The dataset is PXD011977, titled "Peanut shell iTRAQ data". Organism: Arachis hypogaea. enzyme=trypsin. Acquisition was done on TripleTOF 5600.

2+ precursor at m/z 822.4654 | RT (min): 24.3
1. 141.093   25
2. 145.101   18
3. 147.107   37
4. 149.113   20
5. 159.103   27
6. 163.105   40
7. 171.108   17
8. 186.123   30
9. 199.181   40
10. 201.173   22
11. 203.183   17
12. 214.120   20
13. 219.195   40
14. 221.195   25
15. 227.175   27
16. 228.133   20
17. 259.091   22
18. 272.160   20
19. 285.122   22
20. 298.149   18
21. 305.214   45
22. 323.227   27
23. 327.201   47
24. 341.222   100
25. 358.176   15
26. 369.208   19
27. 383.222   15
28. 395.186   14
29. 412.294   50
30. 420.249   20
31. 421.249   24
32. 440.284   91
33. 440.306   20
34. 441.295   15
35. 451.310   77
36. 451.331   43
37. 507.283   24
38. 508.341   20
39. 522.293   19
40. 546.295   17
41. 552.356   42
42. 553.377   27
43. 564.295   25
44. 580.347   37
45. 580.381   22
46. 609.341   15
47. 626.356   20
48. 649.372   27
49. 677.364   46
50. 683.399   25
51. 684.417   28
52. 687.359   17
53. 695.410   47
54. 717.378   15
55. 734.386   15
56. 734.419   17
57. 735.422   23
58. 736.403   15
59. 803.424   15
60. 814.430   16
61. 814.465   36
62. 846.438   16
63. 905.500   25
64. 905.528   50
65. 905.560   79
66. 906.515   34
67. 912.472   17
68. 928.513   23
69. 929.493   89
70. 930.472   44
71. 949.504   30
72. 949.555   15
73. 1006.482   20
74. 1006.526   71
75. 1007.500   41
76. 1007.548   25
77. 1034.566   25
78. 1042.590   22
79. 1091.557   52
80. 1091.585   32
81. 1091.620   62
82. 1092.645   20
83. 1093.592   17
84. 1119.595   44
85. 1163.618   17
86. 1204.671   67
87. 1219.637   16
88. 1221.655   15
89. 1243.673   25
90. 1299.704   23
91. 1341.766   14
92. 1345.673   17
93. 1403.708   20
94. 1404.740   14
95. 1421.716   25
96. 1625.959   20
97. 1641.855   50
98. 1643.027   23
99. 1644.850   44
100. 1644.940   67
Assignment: IINVIGEPIDEK[iTRAQ8plex] (prob. 0.99)
Modified residues: an iTRAQ 8-plex tag on K12 | Formula: C67[13C]7H126N17[15N]O23 | Error: -17.4 ppm | Share of listed intensity explained: 25% | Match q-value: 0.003 | Observed mass: 1642.916 Da
Labelled peaks:
a2 199.181
b2 227.175
intact tag 305.214
INV internal 327.201
b3 341.222
a4 412.294
b4 440.284
y1 451.310
y7++ 546.295
b5 553.377
y3-H2O 677.364
y5 905.528
b9 949.555
y6 1034.566
y7 1091.585
y8 1204.671